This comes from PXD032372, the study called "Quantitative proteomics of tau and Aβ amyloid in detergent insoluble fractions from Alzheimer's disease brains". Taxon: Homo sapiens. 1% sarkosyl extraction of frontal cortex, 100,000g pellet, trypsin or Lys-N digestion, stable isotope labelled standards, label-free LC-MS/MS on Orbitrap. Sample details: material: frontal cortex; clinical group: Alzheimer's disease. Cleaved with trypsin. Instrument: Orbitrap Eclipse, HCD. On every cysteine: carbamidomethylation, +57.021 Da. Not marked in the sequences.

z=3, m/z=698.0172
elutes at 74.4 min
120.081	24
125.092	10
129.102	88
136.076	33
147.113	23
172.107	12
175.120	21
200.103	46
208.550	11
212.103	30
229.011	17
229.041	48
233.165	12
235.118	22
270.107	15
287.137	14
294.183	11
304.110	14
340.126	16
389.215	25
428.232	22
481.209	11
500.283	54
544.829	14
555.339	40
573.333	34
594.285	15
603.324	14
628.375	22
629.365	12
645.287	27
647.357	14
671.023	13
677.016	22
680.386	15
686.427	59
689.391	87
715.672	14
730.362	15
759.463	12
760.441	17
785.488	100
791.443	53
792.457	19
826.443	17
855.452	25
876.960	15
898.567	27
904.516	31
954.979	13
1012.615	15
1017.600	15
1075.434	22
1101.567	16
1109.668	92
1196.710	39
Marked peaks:
* 175.120 = y1
* 500.283 = y4
* 628.375 = y5
* 791.443 = y6
* 904.516 = y7
* 1017.600 = y8
* 544.829 = y9++
* 826.443 = y14++
* 876.960 = y15++
* 340.126 = b3
* 1075.434 = b10
* 136.076 = imm(Y)
Peptide matches:
1. DSHTSVTM[+15.9949]EALLYKPIDR - 0.99
Share of listed intensity explained: 21% | Bond coverage: 9 of 17 | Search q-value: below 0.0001 | Source protein: Active breakpoint cluster region-related protein (ABR, Q12979) | Position in protein: 225-242
Likely also present: QASPNIVIALAGNK, 2+, precursor 698.40. Ions: y1 147.113, b2 200.103, b3 287.137, y4 389.215, y6 573.333, y8 785.488, y9 898.567, y10 1012.615, y11 1109.668